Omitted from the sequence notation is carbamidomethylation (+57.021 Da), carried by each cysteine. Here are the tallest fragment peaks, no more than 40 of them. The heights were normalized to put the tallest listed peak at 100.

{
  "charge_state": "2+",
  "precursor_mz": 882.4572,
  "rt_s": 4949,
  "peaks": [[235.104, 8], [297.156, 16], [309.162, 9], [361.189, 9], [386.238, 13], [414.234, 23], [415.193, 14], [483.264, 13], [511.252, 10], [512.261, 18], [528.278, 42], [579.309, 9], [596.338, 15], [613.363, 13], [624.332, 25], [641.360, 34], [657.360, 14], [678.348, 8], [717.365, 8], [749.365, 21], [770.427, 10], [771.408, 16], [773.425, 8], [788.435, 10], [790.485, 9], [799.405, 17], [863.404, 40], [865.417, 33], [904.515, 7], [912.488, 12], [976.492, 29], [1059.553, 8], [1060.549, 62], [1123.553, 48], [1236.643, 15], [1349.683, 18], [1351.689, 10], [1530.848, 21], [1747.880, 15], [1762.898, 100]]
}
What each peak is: 1123.55 y_10 | 528.28 b_5 | 863.40 y_8 | 641.36 b_6 | 976.49 y_9 | 624.33 b_6-NH3 | 414.23 b_4 | 749.37 y_7 | 799.41 y_8-CH4SO | 771.41 b_7-NH3 | 297.16 b_3-H2O | 1236.64 y_11 | 415.19 int(SNVN) | 386.24 a_4 | 912.49 y_9-CH4SO | 770.43 b_7-H2O | 788.44 b_7 | 511.25 b_5-NH3 | 361.19 y_3 | 1059.55 y_10-CH4SO
Match: ISNVNLFLNAM(ox)GLDAR (0.90)
PTMs: oxidation on M11
Molecular formula: C76H126N22O24S
Calculated monoisotopic mass: 1762.9036 Da
Precursor mass error: -2.1 ppm
Explained intensity: 51%
Backbone bonds with an ion: 7 of 15
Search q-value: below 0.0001
Protein's organism: Schizosaccharomyces pombe

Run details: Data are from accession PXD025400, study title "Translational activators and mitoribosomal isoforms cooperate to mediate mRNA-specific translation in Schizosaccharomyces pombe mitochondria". Source species: Schizosaccharomyces pombe 927. Sample details: material: mitochondria; extract: anti-cMyc immunoprecipitate. The protease used was trypsin. Spectrometer: timsTOF Pro.